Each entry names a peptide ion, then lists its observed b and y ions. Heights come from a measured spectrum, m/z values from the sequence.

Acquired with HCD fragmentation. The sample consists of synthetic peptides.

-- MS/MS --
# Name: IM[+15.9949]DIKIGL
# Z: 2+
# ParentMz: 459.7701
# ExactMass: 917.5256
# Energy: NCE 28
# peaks
132.102 (I=11) y1,
189.123 (I=23) y2,
261.127 (I=35) b2,
302.207 (I=7) y3,
365.712 (I=2) b6 2+,
376.154 (I=39) b3,
394.223 (I=6) b7 2+,
403.228 (I=47) y7 2+,
430.302 (I=41) y4,
489.238 (I=12) b4,
543.386 (I=29) y5,
617.333 (I=30) b5,
658.413 (I=100) y6,
730.417 (I=10) b6,
787.438 (I=8) b7,
805.449 (I=89) y7

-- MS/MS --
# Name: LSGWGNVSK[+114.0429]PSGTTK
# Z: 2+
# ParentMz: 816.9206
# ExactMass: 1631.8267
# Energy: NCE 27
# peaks
147.113 (I=3) y1,
201.123 (I=4) b2,
248.160 (I=6) y2,
258.145 (I=3) b3,
349.208 (I=2) y3,
406.230 (I=5) y4,
444.224 (I=7) b4,
493.262 (I=3) y5,
501.246 (I=5) b5,
566.801 (I=2) y10 2+,
590.314 (I=100) y6,
595.312 (I=7) y11 2+,
615.289 (I=3) b6,
688.352 (I=12) y12 2+,
714.357 (I=13) b7,
716.863 (I=27) y13 2+,
760.379 (I=18) y14 2+,
801.389 (I=2) b8,
832.452 (I=17) y7,
919.484 (I=74) y8,
1018.553 (I=23) y9,
1043.527 (I=21) b9,
1132.596 (I=16) y10,
1189.617 (I=49) y11,
1227.612 (I=2) b11,
1375.696 (I=2) y12,
1432.718 (I=5) y13

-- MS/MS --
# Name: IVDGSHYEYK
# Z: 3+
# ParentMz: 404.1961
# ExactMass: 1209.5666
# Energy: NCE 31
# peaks
147.113 (I=62) y1,
213.160 (I=15) b2,
310.176 (I=100) y2,
370.174 (I=44) y5 2+,
413.690 (I=15) y6 2+,
439.219 (I=13) y3,
442.201 (I=48) y7 2+,
499.714 (I=55) y8 2+,
549.249 (I=11) y9 2+,
602.282 (I=54) y4,
739.341 (I=26) y5,
772.362 (I=1) b7,
826.373 (I=8) y6,
883.394 (I=26) y7,
998.421 (I=42) y8

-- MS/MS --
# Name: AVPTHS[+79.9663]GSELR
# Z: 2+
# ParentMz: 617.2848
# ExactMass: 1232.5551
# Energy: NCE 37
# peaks
171.113 (I=45) b2,
175.119 (I=50) y1,
288.203 (I=86) y2,
433.182 (I=100) y7 2+,
483.706 (I=29) y8 2+,
504.278 (I=10) y4,
532.232 (I=50) y9 2+,
561.299 (I=57) y5,
728.297 (I=27) y6

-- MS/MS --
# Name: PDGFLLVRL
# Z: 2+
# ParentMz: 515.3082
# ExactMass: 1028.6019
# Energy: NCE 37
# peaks
132.102 (I=2) y1,
213.087 (I=34) b2,
270.108 (I=32) b3,
288.203 (I=9) y2,
387.271 (I=22) y3,
417.177 (I=7) b4,
500.355 (I=48) y4,
530.261 (I=1) b5,
613.440 (I=44) y5,
760.508 (I=12) y6,
817.529 (I=93) y7,
932.556 (I=100) y8